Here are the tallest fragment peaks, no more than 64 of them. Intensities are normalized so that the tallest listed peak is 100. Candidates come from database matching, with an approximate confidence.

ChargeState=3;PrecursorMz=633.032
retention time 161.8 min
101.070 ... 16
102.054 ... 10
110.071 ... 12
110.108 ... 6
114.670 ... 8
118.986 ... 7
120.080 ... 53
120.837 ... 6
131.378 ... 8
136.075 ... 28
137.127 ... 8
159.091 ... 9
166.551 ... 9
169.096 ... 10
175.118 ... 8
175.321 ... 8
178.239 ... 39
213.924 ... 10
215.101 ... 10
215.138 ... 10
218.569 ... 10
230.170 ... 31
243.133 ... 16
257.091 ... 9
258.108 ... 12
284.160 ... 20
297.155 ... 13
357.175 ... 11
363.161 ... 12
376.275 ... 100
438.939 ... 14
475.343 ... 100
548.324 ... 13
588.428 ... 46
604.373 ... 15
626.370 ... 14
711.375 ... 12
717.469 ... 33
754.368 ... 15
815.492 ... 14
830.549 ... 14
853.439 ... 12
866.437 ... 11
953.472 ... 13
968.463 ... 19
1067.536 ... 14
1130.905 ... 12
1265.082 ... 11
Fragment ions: 376.275 -> y1+ +K(+229.16), 475.343 -> y2+ +V, 588.428 -> y3+ +L, 717.469 -> y4+ +E, 830.549 -> y5+ +L, 215.101 -> b2+ +VD, 711.375 -> b7+, 968.463 -> b9+ +QE, 1067.536 -> b10+ +V, 284.160 -> a3+, 169.096 -> PA internal, 215.138 -> LE-CO internal, 243.133 -> LE internal, 258.108 -> QE internal, 297.155 -> PAQ internal, 357.175 -> VQE internal, 101.070 -> imm. Q, 102.054 -> imm. E, 230.170 -> whole tag
Sequence: VDPAQTVQEVLELVK(+229.16)
Assignment confidence: 99%
Formula: C82[13C]4H146N19[15N]O27; Monoisotopic mass: 1896.0771 Da; Intensity explained: 56%; Backbone bonds with an ion: 8 of 14; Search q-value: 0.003; Taxon: Felis catus; Neutral mass: 1896.074 Da

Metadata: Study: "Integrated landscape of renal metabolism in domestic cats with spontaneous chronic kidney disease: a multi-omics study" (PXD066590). The sample under study is from Felis catus. Experimental condition: material: kidney cortex. Digest: trypsin. MS used: Orbitrap Fusion Lumos.